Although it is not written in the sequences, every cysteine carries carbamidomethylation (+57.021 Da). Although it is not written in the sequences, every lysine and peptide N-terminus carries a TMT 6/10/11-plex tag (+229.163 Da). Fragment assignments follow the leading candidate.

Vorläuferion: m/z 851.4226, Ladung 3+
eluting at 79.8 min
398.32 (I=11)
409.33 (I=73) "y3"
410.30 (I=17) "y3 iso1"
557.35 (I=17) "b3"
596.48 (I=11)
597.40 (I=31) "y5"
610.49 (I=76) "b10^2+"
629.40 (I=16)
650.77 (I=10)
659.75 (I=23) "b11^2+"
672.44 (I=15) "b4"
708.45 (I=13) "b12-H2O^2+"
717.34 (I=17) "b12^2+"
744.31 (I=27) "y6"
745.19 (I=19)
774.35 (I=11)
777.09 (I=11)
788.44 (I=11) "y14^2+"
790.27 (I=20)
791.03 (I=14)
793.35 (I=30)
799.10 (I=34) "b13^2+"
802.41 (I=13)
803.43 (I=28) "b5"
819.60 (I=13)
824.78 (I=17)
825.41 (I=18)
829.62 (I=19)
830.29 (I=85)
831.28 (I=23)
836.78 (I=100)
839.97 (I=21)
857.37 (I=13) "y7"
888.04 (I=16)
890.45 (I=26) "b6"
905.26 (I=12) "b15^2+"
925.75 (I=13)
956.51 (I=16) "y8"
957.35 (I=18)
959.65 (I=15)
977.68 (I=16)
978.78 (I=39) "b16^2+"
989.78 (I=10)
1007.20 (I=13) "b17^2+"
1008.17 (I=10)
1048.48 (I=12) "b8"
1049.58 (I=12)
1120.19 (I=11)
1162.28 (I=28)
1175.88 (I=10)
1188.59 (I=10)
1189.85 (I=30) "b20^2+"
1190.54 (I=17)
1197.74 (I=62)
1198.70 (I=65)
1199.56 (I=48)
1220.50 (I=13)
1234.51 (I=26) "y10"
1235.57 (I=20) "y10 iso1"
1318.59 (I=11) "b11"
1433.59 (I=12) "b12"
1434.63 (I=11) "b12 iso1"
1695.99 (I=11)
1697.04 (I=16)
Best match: TIIDMSSANGVDYVIM(ox)GMPHR
Match confidence: 90%
Other possibilities: TIIDMSSANGVDYVIMGM(ox)PHR (prob. 10%)
The fragments leave the site open.
Chemical formula: C106[13C]4H179N28[15N]O34S3; Calculated monoisotopic mass: 2551.2436 Da; Explained intensity: 42%; Bonds covered: 16 of 20; Protein match: 2-oxoglutarate dehydrogenase complex component E1 (Ogdh, Q60597); Species: Mus musculus; Measured neutral mass: 2551.246 Da

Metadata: Species in the dataset: Homo sapiens and Mus musculus. Protease used: trypsin. Fragmentation = CID. Expect fragment mass errors of up to 0.5 m/z.